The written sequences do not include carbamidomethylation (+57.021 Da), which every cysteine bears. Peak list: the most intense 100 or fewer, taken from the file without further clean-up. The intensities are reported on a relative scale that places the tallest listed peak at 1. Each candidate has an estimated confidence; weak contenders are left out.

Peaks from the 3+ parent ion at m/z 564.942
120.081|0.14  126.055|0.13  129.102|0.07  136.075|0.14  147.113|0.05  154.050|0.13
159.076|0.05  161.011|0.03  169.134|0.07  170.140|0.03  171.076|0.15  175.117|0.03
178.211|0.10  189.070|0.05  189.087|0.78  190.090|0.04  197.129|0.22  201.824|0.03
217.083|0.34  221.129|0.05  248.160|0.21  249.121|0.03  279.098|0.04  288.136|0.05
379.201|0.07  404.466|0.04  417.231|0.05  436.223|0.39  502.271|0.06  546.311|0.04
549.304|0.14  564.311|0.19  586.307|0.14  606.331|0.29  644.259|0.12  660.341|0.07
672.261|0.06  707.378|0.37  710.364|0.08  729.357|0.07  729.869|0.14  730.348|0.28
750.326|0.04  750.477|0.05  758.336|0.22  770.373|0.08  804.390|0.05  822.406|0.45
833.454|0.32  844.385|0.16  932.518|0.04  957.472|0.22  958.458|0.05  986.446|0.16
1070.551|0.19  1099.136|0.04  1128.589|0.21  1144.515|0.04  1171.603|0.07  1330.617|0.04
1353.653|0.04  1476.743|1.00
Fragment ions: y14 at 1476.743 | a2 at 189.087 | y4 at 436.223 | y7 at 707.378 | b2 at 217.083 | y6 at 606.331 | y9 at 957.472 | y2 at 248.160 | y10 at 1070.551 | b9 at 986.446 | y8 at 844.385 | F immonium at 120.081 | y14-H2O++ at 729.869 | y11++ at 586.307 | y5 at 549.304 | y13++ at 710.364 | y11 at 1171.603 | y1-H2O at 129.102 | y3 at 379.201 | internal-GM at 189.070 | y1 at 147.113 | internal-GT at 159.076 | a2 isotope at 190.090 | b11 at 1144.515
Peptide candidates:
1) SEGTFTIIDTGIGMTK and a sodium ion in place of a proton (+21.982 Da), position not fixed by the fragments: 90%
Protein's organism: Trichoplusia ni

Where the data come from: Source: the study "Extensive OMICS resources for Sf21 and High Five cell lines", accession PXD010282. Species listed for the study: Spodoptera frugiperda and Trichoplusia ni. Experimental condition: strain: High Five; material: cells; extract: tryptic peptides, high pH reversed-phase prefractionated; method: MaxQuant Andromeda peak list, HCD FTMS. Cleavage enzyme: trypsin. Fragment m/z values are singly charged equivalents where a charge could be assigned, and as recorded otherwise.